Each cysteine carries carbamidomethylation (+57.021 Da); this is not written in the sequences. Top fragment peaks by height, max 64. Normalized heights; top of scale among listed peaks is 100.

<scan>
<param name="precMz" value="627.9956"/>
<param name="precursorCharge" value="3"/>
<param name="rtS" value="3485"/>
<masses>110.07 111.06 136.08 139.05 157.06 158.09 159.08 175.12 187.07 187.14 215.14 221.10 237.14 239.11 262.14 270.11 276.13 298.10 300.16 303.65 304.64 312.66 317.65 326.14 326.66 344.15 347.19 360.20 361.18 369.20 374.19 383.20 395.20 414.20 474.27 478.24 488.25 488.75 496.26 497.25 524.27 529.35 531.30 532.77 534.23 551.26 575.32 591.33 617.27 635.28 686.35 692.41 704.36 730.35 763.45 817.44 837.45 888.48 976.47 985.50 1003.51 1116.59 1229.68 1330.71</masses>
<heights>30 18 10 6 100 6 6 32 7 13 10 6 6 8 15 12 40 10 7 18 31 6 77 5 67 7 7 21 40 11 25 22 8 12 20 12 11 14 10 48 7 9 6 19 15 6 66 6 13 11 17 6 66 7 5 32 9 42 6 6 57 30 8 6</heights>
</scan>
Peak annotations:
175.12: y1
361.18: y3
474.27: y4
575.32: y5
704.36: y6
817.44: y7
888.48: y8
1003.51: y9
1116.59: y10
1229.68: y11
1330.71: y12
158.09: y1-17
344.15: y3-17
686.35: y6-18
985.50: y9-18
298.10: b3-18
534.23: b5-18
635.28: b6-18
976.47: b9-18
488.75: b9-18^2+
159.08: int(AS)
187.07: int(DA)
187.14: int(TL-28)
215.14: int(TL)
221.10: int(HT-18)
237.14: int(VH)
239.11: int(HT)
300.16: int(LDA)
395.20: int(ASVH)
110.07: imm(H)
First choice: (ac)-DASVHTLLDALETLGER (0.90)
Theoretical neutral mass: 1880.9480 Da | Mass error: +9.0 ppm | Protein match: Tumor necrosis factor receptor superfamily member 10B (TNFRSF10B, O14763) | Position in protein: 396-412 | Protein's organism: Homo sapiens | Neutral mass: 1880.965 Da | Order taken from the database: D1-H5, G15-E16

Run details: Sample species: Homo sapiens. Cleaved with trypsin. These are HCD spectra.